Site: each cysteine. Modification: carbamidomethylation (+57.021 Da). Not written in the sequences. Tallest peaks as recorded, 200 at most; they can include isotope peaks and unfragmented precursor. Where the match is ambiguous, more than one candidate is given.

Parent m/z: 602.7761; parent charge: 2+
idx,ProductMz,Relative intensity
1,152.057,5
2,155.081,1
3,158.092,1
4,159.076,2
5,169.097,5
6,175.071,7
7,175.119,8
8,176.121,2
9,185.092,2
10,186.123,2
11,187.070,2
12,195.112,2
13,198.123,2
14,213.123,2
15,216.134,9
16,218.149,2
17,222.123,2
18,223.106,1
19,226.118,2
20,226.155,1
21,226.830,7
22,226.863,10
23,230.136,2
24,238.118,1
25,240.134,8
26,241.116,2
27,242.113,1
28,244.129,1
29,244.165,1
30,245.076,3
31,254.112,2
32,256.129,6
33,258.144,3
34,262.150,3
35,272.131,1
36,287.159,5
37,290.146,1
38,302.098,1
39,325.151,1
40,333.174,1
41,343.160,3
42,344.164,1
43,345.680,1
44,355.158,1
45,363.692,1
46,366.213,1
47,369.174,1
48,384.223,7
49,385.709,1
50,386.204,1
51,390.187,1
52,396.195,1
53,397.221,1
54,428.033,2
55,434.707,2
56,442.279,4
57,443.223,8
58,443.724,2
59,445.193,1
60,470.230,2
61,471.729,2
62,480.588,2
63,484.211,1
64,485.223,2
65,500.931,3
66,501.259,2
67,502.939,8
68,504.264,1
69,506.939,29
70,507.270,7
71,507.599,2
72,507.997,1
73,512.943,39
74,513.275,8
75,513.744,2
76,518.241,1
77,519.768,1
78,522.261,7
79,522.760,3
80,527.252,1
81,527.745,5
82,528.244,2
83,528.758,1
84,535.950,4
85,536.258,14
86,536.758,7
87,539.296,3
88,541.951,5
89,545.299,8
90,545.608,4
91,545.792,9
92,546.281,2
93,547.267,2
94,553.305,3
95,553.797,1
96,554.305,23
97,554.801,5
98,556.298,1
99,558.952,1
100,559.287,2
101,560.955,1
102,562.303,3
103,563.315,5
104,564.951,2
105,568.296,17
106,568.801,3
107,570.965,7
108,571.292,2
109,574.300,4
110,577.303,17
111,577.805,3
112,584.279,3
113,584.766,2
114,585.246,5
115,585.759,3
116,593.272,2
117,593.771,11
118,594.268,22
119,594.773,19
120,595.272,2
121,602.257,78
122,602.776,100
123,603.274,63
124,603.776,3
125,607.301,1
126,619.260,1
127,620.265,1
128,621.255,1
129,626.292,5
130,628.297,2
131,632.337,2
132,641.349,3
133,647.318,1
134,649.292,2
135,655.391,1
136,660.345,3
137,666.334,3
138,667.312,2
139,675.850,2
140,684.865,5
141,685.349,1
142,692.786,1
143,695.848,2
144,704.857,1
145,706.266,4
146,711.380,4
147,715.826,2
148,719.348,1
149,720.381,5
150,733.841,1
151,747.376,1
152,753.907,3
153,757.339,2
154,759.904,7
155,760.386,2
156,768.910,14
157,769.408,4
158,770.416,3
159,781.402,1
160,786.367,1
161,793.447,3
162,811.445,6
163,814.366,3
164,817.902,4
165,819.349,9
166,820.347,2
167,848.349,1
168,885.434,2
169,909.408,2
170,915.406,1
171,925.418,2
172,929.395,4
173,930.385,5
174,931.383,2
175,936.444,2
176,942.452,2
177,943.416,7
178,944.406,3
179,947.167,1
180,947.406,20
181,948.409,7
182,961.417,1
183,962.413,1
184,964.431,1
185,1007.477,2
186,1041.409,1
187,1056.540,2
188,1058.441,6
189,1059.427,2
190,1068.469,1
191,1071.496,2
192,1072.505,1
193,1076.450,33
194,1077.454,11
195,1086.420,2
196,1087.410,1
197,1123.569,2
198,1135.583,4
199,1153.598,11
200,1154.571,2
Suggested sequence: KEQLRDDGED, probability 0.99
PTMs: none; Calculated mass: 1203.5368 Da; Precursor error: +0.7 ppm; Explained intensity: 39%; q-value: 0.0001; Residues whose order the peaks leave open: none
Annotated peaks:
b2-H2O 240.134
b2-NH3 241.116
y2-H2O 245.076
b2 258.144
y3-H2O 302.098
b3-NH3 369.174
b6++ 385.709
b3 386.204
b7-NH3++ 434.707
b7++ 443.223
b7++ 13C 443.724
int(QLRD) 513.275
b9-H2O++ 527.252
b9-NH3++ 527.745
b9-NH3++ 13C 528.244
b9++ 536.258
b9++ 13C 536.758
p-H2O++ 593.771
p-NH3++ 594.268
p-NH3++ 13C 594.773
p-NH3++ 13C2 595.272
p++ 602.776
p++ 13C 603.274
p++ 13C2 603.776
b5 655.391
y6 706.266
y7 819.349
y7 13C 820.347
b7 885.434
y8-H2O 929.395
y8-NH3 930.385
y8-NH3 13C 931.383
b8 942.452
y8 947.406
y8 13C 948.409
y9-H2O 1058.441
y9-NH3 1059.427
b9 1071.496
b9 13C 1072.505
y9 1076.450
y9 13C 1077.454

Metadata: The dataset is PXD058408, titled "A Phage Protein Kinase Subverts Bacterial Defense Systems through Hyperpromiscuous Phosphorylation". Sample organism: Escherichia coli. The sample: material: cells. The protein sample was treated with trypsin for digestion. Method used for fragmentation: HCD.